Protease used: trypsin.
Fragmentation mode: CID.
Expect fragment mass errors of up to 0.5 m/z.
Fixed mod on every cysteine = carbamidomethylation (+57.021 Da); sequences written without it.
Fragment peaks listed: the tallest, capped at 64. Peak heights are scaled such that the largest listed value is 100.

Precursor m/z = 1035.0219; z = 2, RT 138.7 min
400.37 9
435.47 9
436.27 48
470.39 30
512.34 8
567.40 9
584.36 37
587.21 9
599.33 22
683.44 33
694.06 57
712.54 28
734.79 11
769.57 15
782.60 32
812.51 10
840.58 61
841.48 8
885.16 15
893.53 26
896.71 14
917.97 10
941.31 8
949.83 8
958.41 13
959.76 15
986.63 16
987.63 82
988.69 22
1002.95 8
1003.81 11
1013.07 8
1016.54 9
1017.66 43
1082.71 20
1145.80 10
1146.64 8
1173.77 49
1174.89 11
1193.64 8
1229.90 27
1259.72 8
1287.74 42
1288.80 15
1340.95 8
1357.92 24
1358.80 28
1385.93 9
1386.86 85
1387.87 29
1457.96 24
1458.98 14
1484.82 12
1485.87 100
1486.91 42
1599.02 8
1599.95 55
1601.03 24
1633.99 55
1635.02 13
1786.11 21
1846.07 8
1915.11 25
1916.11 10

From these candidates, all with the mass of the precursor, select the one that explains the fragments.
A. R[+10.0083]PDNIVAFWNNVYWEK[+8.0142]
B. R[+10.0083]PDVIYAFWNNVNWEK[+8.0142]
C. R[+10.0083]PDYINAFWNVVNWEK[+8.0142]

Answer: C

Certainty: 0.99
Matched peaks:
- y3+, 470.39
- y4-NH3+, 567.40
- y4+, 584.36
- y5+, 683.44
- b11++, 694.06
- b6+, 769.57
- y6+, 782.60
- a7+, 812.51
- b7+, 840.58
- b7+ isotope, 841.48
- y7+, 896.71
- b8+, 987.63
- b8+ isotope, 988.69
- y8+, 1082.71
- b9+, 1173.77
- b9+ isotope, 1174.89
- y9+, 1229.90
- a10+, 1259.72
- b10+, 1287.74
- b10+ isotope, 1288.80
- a11+, 1358.80
- b11+, 1386.86
- b11+ isotope, 1387.87
- b12+, 1485.87
- b12+ isotope, 1486.91
- b13+, 1599.95
- b13+ isotope, 1601.03
- b14+, 1786.11
- b15+, 1915.11
- b15+ isotope, 1916.11